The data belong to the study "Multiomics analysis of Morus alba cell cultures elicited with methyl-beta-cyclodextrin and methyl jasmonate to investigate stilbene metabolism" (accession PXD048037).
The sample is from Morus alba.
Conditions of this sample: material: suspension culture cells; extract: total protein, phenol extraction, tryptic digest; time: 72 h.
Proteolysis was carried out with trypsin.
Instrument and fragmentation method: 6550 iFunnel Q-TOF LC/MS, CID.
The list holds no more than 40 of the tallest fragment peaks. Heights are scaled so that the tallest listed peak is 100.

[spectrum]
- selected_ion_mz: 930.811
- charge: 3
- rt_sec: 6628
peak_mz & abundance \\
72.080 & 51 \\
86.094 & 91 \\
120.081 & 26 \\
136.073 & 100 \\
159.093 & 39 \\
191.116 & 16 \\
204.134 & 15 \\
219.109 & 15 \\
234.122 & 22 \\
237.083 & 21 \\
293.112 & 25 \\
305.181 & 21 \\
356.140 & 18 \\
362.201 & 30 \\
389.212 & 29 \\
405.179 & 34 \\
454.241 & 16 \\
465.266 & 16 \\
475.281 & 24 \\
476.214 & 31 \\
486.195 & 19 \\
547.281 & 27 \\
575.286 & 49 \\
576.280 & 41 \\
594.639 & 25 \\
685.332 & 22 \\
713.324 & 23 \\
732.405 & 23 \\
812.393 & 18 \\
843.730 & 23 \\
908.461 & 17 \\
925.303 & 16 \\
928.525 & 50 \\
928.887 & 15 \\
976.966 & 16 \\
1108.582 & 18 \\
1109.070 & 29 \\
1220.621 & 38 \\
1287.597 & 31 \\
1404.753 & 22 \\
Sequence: AFADAVPSWDNIVIAYEPVWAIGTGK, very high, 99%
Mods: none
Share of listed intensity explained: 68%
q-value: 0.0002
Identified fragments:
  72.080 immonium V
  86.094 immonium L/I
  120.081 immonium F
  136.073 immonium Y
  159.093 immonium W
  191.116 a2
  204.134 y2
  219.109 b2
  293.112 int(YE)
  305.181 y3
  362.201 y4
  405.179 b4
  475.281 y5
  476.214 b5
  486.195 int(PSWD)
  575.286 b6
  713.324 int(PSWDNI)
  732.405 y7
  928.525 y9
  1108.582 y20²⁺
  1220.621 y11
  1287.597 b12
  1404.753 y13